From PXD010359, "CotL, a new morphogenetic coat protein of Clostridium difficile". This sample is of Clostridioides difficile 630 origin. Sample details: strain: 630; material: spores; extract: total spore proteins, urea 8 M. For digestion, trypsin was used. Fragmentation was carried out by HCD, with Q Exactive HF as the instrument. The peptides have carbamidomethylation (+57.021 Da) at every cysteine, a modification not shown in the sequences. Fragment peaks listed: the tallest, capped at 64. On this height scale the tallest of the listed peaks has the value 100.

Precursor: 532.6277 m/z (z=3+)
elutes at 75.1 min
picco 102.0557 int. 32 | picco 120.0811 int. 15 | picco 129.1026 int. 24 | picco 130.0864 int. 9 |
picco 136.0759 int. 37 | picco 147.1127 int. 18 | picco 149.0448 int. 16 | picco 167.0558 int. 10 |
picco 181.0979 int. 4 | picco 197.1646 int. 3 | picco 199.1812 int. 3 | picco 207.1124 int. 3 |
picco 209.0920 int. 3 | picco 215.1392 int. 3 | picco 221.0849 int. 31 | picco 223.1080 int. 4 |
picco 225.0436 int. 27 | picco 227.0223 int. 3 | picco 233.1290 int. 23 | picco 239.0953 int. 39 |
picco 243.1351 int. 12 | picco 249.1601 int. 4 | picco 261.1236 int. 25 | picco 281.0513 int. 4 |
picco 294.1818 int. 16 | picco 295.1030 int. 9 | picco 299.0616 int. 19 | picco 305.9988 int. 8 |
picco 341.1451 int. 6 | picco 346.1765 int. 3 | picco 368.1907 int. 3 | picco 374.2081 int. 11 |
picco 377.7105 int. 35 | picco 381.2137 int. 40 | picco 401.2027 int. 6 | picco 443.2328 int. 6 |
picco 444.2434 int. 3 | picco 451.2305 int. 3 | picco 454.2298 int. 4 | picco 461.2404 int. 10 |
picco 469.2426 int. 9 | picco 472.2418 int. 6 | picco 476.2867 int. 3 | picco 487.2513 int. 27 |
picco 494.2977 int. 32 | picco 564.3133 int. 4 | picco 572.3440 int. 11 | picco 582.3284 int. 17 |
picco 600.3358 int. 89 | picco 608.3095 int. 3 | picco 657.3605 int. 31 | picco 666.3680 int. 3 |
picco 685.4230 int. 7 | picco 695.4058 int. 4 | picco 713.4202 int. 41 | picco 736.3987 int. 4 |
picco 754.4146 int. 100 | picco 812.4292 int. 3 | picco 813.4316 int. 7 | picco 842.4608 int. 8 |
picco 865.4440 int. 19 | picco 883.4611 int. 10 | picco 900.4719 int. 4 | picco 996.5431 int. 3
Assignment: KAGTELLEPYLSFK - 99%
Mods: none; Elemental formula: C75H118N16O22; Error: +0.4 ppm; Explained intensity: 75%; Backbone bonds with an ion: 9 of 13; Protein: Tetracycline resistance protein Tn5397 (tetM, Q188V1); Position in protein: 530-543; Taxon: Clostridioides difficile; Precursor neutral mass: 1594.861 Da; Residues whose order the peaks leave open: K1-E5
Annotation: 102.0557 -> imm. E, 120.0811 -> b3-H2O²⁺, 129.1026 -> y1-H2O, 130.0864 -> y1-NH3, 136.0759 -> imm. Y, 147.1127 -> y1, 215.1392 -> int. EL-CO, 233.1290 -> int. PY-CO, 243.1351 -> int. EL, 261.1236 -> int. PY, 294.1818 -> y2, 374.2081 -> int. PYL, 377.7105 -> y6²⁺, 381.2137 -> y3, 401.2027 -> int. GTEL, 461.2404 -> int. PYLS, 469.2426 -> b5-H2O, 476.2867 -> y4-H2O, 487.2513 -> b5, 494.2977 -> y4, 572.3440 -> a6, 582.3284 -> b6-H2O, 600.3358 -> b6, 608.3095 -> int. PYLSF, 657.3605 -> y5, 685.4230 -> a7, 695.4058 -> b7-H2O, 713.4202 -> b7, 736.3987 -> y6-H2O, 754.4146 -> y6, 842.4608 -> b8, 865.4440 -> y7-H2O, 883.4611 -> y7, 996.5431 -> y8